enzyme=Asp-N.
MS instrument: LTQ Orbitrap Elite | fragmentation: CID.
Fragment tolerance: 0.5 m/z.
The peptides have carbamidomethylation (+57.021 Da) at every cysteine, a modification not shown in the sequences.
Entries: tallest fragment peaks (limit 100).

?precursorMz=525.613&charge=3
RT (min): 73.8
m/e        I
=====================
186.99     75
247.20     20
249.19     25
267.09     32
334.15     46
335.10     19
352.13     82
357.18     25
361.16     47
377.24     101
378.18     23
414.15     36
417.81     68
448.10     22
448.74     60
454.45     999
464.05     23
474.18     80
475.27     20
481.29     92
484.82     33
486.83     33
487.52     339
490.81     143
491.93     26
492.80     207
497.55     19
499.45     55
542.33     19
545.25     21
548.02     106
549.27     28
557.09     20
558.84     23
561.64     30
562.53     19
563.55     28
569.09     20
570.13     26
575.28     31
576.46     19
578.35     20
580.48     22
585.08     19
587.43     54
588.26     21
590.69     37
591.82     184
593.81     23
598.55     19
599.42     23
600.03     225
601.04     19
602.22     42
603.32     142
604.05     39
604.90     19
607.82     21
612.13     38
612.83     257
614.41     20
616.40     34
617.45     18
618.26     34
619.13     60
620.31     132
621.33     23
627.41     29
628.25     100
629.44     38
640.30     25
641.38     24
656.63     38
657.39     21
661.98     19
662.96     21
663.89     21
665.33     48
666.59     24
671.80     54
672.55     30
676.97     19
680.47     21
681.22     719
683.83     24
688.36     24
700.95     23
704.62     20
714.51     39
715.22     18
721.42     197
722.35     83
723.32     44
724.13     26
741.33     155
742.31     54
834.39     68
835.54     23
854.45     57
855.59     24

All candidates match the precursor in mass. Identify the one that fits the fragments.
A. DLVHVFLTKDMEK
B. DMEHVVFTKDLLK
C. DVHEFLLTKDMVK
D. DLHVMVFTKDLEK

Answer: C, DVHEFLLTKDMVK. Ion types: b and y; matched: 2 for A, 8 for B, 20 for C and 3 for D.

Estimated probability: 99%
Interpreted peaks: {"b3-H2O": 334.15, "b3": 352.13, "y3": 377.24, "y3 isotope": 378.18, "y11^3+": 454.45, "b4 or y12-H2O^3+": 481.29, "y12^3+": 487.52, "y9^2+": 548.02, "b10^2+": 600.03, "y5-NH3 or y10-H2O^2+": 603.32, "y10^2+": 612.83, "y5": 620.31, "y5 isotope": 621.33, "b5": 628.25, "b5 isotope": 629.44, "y11^2+": 681.22, "y6": 721.42, "y6 isotope": 722.35, "b6": 741.33, "b6 isotope": 742.31, "y7": 834.39, "y7 isotope": 835.54, "b7": 854.45, "b7 isotope": 855.59}